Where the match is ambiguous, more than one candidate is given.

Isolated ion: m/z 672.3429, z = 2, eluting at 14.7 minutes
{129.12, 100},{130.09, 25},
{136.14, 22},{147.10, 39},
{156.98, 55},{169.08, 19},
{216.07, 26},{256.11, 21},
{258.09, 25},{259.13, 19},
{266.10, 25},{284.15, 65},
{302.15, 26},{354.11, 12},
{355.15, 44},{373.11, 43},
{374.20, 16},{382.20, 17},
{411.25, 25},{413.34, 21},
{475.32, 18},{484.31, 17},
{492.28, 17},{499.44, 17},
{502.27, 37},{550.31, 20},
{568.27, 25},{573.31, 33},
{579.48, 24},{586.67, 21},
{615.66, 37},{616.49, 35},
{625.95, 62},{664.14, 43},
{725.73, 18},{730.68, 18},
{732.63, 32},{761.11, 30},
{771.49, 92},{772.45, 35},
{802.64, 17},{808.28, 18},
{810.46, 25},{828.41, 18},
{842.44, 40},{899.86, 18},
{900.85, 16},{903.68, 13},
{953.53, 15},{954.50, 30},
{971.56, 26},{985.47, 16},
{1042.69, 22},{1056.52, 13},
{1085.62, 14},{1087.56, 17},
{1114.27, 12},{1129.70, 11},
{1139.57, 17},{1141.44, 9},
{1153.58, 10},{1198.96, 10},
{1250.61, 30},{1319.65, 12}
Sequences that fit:
1. [+42.0106]-ATSAEAPAKEAQK 99%
Modifications: acetylation on the N-terminus | Monoisotopic mass: 1342.6729 Da | Precursor error: -1.2 ppm | Bond coverage: 8 of 12 | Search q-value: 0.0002 | Species: Mus musculus | Observed mass: 1342.671 Da | Residues the ladder does not order: P7-K9, E10-Q12
Labelled peaks:
{129.12, 100} (y1-H2O),{130.09, 25} (n/a),
{136.14, 22} (n/a),{147.10, 39} (y1),
{156.98, 55} (n/a),{169.08, 19} (n/a),
{216.07, 26} (n/a),{256.11, 21} (n/a),
{258.09, 25} (y2-NH3),{259.13, 19} (n/a),
{266.10, 25} (n/a),{284.15, 65} (b3-H2O),
{302.15, 26} (b3),{354.11, 12} (n/a),
{355.15, 44} (b4-H2O),{373.11, 43} (b4),
{374.20, 16} (b4+i),{382.20, 17} (n/a),
{411.25, 25} (n/a),{413.34, 21} (n/a),
{475.32, 18} (y4),{484.31, 17} (b5-H2O),
{492.28, 17} (n/a),{499.44, 17} (n/a),
{502.27, 37} (b5),{550.31, 20} (n/a),
{568.27, 25} (n/a),{573.31, 33} (b6),
{579.48, 24} (n/a),{586.67, 21} (n/a),
{615.66, 37} (y12^2),{616.49, 35} (n/a),
{625.95, 62} (n/a),{664.14, 43} (n/a),
{725.73, 18} (n/a),{730.68, 18} (n/a),
{732.63, 32} (n/a),{761.11, 30} (n/a),
{771.49, 92} (y7),{772.45, 35} (y7+i),
{802.64, 17} (n/a),{808.28, 18} (n/a),
{810.46, 25} (n/a),{828.41, 18} (n/a),
{842.44, 40} (y8),{899.86, 18} (n/a),
{900.85, 16} (n/a),{903.68, 13} (n/a),
{953.53, 15} (y9-H2O),{954.50, 30} (y9-NH3),
{971.56, 26} (y9),{985.47, 16} (n/a),
{1042.69, 22} (y10),{1056.52, 13} (n/a),
{1085.62, 14} (n/a),{1087.56, 17} (n/a),
{1114.27, 12} (n/a),{1129.70, 11} (y11),
{1139.57, 17} (n/a),{1141.44, 9} (n/a),
{1153.58, 10} (n/a),{1198.96, 10} (n/a),
{1250.61, 30} (n/a),{1319.65, 12} (n/a)

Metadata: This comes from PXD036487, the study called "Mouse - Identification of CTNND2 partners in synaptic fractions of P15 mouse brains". Sample source (organism): Mus musculus. Recorded for this sample: strain: Swiss; material: brain synaptic membrane fraction; time: postnatal day 15. Cleavage enzyme: trypsin. MS instrument: Orbitrap Fusion | fragmentation: HCD. Low-resolution MS/MS; allow 0.5 m/z on fragment masses.